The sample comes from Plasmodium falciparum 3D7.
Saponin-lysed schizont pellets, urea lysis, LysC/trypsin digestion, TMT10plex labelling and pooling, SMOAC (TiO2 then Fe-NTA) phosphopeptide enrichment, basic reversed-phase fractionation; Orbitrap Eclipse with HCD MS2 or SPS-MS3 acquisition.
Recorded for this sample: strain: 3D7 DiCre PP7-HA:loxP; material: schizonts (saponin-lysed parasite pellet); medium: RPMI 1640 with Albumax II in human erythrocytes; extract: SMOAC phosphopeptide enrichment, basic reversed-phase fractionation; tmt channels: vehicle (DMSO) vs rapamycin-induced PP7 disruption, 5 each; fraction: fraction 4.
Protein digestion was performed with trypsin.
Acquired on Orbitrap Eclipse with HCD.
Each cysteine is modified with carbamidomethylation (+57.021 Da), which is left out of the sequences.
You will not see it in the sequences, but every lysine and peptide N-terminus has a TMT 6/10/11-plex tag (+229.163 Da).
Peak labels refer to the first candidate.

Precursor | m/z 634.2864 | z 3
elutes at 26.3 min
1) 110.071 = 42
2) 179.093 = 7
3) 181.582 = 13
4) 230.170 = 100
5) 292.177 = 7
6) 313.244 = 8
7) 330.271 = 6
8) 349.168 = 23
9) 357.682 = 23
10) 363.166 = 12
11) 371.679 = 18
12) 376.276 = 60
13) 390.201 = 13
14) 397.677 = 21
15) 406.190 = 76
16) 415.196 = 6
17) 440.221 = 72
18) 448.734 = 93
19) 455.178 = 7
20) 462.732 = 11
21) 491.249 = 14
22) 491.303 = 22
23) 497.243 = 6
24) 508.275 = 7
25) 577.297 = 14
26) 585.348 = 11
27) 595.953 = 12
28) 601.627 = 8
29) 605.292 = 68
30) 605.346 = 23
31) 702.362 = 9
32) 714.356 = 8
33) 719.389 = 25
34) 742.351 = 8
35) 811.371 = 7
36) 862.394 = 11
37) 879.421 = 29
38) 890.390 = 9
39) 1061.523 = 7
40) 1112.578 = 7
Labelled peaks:
* 376.276 = y1
* 491.303 = y2
* 605.346 = y3
* 719.389 = y4
* 879.421 = y5
* 390.201 = b1
* 491.249 = b2
* 605.292 = b3
* 742.351 = b4
* 371.679 = b4^2
* 455.178 = b5^2
* 702.362 = y4-NH3
* 862.394 = y5-NH3
* 1061.523 = y7-H3PO4
* 363.166 = b4-NH3^2
* 811.371 = b5-H3PO4
* 406.190 = b5-H3PO4^2
* 462.732 = b6-H3PO4^2
* 577.297 = a3
* 714.356 = a4
* 601.627 = precursor-H3PO4^3
* 110.071 = immonium H
* 230.170 = tag ion
Peptide candidates:
  CTNHS(+79.97)ICNNDK	0.99
Modifications: phosphorylation on S5; Mass error: -0.0 ppm; Bond coverage: 10 of 10; Taxon: Plasmodium falciparum; Precursor neutral mass: 1899.837 Da